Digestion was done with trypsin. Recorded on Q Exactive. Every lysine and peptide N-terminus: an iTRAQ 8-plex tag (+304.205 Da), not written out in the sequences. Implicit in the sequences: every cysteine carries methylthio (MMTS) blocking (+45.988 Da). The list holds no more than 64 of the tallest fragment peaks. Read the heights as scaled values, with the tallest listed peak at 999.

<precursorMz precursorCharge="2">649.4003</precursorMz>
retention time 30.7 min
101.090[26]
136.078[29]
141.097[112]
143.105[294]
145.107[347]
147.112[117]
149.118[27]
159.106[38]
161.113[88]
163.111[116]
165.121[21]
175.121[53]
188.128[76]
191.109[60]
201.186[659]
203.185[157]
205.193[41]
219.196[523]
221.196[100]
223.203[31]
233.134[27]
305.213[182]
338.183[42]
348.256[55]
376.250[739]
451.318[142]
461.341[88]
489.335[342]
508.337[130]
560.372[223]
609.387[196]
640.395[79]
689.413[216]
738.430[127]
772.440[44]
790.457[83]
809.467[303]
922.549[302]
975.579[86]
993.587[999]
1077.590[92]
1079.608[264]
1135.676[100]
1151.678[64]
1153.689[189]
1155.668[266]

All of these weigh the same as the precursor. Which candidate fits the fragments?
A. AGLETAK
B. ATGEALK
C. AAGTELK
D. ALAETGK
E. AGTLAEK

Candidate D.

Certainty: firm
Assignments:
451.32 → y1
508.34 → y2
609.39 → y3
738.43 → y4
809.47 → y5
922.55 → y6
376.25 → b1
489.34 → b2
560.37 → b3
689.41 → b4
790.46 → b5
348.26 → a1
461.34 → a2
640.40 → parent-H2O²⁺
305.21 → whole tag